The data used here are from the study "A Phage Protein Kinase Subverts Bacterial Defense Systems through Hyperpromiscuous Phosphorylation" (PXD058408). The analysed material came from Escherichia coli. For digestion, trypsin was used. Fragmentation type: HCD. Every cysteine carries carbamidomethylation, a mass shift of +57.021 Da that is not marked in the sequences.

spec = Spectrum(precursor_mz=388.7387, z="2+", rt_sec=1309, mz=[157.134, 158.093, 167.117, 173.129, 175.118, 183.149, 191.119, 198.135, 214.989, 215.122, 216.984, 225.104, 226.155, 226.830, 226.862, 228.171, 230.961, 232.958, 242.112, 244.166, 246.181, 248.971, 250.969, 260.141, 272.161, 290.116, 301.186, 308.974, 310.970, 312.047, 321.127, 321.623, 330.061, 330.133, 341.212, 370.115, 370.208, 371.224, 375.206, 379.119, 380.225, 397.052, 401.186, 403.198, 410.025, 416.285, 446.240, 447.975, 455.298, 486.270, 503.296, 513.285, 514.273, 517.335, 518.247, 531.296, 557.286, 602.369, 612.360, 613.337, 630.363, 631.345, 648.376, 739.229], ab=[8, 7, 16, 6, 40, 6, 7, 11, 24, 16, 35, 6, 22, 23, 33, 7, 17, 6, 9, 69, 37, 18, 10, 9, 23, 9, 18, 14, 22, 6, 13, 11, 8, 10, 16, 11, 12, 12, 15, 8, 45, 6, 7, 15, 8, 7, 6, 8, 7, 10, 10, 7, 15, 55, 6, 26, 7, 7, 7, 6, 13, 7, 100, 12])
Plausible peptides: {"KMTGIVK": 0.80, "KMTGLVK": 0.15}
I/L variants: identical fragment masses.
Measured neutral mass: 775.463 Da
Peak labels, taking the likeliest candidate: 228.171 = y_2-H2O; 246.181 = y_2; 260.141 = b_2; 272.161 = TGI internal; 290.116 = MTG internal; 380.225 = p-NH3++; 401.186 = b_4-NH3; 403.198 = MTGI internal; 416.285 = y_4; 513.285 = b_5-H2O; 514.273 = b_5-NH3; 517.335 = y_5; 531.296 = b_5; 602.369 = a_6; 612.360 = b_6-H2O; 613.337 = b_6-NH3; 630.363 = b_6; 631.345 = y_6-NH3; 648.376 = y_6